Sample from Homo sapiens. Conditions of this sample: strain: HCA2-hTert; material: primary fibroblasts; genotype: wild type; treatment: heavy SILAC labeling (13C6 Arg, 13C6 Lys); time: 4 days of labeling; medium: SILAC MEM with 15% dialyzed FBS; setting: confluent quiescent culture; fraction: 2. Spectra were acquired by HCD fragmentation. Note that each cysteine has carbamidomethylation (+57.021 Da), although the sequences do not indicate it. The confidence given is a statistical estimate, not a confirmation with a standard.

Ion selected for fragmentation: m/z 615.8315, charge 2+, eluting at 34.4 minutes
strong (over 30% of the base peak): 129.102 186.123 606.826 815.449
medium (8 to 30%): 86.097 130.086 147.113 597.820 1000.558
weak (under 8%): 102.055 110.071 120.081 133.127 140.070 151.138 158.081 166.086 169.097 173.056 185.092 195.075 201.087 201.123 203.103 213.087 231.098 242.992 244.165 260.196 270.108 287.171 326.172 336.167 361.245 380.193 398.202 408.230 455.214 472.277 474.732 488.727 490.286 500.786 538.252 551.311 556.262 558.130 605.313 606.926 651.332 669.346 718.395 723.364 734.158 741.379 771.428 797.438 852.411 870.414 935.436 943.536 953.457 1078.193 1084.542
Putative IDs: {"ETGKPLDETLK": "99%"}
Mass error: -1.5 ppm
Explained intensity: 86%
From protein: Annexin A1 (ANXA1, P04083)
Location: 87-97
Organism: Homo sapiens
Observed mass: 1229.648 Da
Order taken from the database: none
Annotated peaks: 86.10 [imm. L/I], 102.06 [a(1)], 129.10 [y(1)-H2O], 130.09 [y(1)-NH3], 147.11 [y(1)], 186.12 [GK internal], 203.10 [a(2)], 213.09 [b(2)-H2O], 231.10 [b(2)], 260.20 [y(2)], 270.11 [b(3)-H2O], 287.17 [TGK internal], 326.17 [PLD internal], 361.25 [y(3)], 398.20 [b(4)-H2O], 408.23 [y(7)^2], 455.21 [PLDE internal], 472.28 [y(8)^2], 490.29 [y(4)], 500.79 [y(9)^2], 551.31 [y(10)^2], 556.26 [PLDET internal], 605.31 [y(5)], 606.83 [prec-H2O^2], 669.35 [PLDETL internal], 718.40 [y(6)], 723.36 [b(7)-H2O], 741.38 [b(7)], 797.44 [y(7)-H2O], 815.45 [y(7)], 852.41 [b(8)-H2O], 870.41 [b(8)], 943.54 [y(8)], 953.46 [b(9)-H2O], 1000.56 [y(9)], 1084.54 [b(10)]